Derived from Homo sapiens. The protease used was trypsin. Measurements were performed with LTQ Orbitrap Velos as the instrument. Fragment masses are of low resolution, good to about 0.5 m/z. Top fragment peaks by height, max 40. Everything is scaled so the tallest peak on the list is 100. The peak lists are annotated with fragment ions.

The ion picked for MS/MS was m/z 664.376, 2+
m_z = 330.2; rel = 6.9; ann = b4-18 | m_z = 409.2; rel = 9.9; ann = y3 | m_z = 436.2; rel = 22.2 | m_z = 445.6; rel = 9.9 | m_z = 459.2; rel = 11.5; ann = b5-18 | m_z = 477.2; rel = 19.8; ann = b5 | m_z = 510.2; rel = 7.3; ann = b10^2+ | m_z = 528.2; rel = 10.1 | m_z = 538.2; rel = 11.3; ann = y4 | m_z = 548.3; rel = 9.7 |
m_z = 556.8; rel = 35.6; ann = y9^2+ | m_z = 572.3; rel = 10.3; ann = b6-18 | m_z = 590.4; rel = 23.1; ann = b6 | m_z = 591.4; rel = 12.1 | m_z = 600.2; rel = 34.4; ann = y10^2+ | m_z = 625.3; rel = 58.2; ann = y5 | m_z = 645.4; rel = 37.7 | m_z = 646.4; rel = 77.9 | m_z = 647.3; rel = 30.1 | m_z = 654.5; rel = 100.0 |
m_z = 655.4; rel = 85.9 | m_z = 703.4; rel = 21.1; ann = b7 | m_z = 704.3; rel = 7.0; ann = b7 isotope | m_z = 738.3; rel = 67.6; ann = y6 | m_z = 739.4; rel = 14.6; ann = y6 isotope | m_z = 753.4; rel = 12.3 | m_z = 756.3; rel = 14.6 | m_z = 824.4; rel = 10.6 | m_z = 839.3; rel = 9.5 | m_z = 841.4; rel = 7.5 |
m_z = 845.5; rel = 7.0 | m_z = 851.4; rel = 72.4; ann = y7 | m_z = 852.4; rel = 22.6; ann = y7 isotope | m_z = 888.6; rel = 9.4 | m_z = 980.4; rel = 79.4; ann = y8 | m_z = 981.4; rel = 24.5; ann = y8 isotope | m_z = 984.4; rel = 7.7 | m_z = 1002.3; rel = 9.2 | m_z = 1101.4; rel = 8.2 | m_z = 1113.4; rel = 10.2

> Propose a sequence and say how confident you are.
GASK[Label:2H(4)]EILSEVER[Label:13C(6)]
Conf.: almost certain

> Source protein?
T-complex protein 1 subunit gamma (CCT3, P49368), residues 378 to 389.

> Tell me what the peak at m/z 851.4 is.
The signal at m/z 851.4 is annotated y7: the last 7 residues (ILSEVER), charge 1+.

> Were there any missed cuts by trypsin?
No.